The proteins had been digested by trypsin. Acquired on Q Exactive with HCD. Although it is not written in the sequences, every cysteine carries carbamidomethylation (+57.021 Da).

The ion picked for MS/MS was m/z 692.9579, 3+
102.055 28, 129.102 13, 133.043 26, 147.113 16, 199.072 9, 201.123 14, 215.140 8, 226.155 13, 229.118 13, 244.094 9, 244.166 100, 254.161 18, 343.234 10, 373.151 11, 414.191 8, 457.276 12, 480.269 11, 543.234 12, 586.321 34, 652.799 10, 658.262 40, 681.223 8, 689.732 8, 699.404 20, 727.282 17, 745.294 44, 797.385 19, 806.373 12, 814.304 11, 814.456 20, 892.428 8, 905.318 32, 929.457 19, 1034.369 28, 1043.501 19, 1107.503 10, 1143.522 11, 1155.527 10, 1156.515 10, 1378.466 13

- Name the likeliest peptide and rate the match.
  * RPCEDSCENDDIENVPK | confident

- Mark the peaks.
  147.113 → y1
244.166 → y2
343.234 → y3
457.276 → y4
586.321 → y5
699.404 → y6
929.457 → y8
1043.501 → y9
254.161 → b2
414.191 → b3
543.234 → b4
658.262 → b5
745.294 → b6
373.151 → b6++
905.318 → b7
1034.369 → b8
1378.466 → b11
689.732 → b11++
129.102 → y1-H2O
226.155 → y2-H2O
1155.527 → y10-NH3
727.282 → b6-H2O
681.223 → b11-NH3++
201.123 → internal DI-CO
229.118 → internal DI
244.094 → internal EN
102.055 → imm. E
133.043 → imm. C(cam)

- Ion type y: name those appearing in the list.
  y1, y2, y3, y4, y5, y6, y8 and y9.

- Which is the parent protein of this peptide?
  Aprataxin (APTX, P61798, Gallus gallus), residues 85 to 101.